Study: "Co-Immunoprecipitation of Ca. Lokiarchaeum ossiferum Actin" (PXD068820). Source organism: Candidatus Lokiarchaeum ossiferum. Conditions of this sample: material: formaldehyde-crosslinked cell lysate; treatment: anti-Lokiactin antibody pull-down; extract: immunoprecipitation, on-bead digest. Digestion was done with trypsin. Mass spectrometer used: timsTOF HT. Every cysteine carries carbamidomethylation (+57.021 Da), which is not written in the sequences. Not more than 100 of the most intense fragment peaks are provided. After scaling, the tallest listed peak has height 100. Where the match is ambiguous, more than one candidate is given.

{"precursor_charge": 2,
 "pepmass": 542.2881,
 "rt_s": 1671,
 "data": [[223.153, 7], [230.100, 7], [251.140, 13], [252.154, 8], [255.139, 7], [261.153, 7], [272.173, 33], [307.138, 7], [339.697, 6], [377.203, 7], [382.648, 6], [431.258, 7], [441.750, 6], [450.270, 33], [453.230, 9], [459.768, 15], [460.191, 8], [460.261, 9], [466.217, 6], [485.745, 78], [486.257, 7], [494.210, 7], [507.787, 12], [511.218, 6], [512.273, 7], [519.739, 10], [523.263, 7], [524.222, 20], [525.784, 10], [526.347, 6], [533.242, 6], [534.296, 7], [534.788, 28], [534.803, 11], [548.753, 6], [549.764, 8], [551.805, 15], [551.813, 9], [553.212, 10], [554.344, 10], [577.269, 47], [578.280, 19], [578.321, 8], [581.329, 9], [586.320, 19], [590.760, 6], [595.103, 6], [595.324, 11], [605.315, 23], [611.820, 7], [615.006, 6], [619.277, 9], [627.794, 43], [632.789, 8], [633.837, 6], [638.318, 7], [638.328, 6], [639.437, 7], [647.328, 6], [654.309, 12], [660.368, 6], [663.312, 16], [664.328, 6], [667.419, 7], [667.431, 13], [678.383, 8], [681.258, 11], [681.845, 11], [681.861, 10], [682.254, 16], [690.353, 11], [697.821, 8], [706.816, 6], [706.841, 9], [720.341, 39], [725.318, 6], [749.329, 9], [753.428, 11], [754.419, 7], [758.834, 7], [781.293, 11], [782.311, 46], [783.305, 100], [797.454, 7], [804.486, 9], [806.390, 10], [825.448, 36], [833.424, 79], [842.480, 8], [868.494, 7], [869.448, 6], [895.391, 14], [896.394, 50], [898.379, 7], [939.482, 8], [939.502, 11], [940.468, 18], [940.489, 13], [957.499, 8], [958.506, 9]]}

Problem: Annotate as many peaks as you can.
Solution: 223.153 (a2+); 377.203 (y3+); 485.745 (y8++); 605.315 (y5+); 720.341 (y6+); 833.424 (y7+)

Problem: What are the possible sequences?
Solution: LHLDVETEK, 0.99

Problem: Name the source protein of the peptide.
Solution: Chromosome partition protein Smc (NEF87_001709, A0ABY6HS80), residues 338 to 346.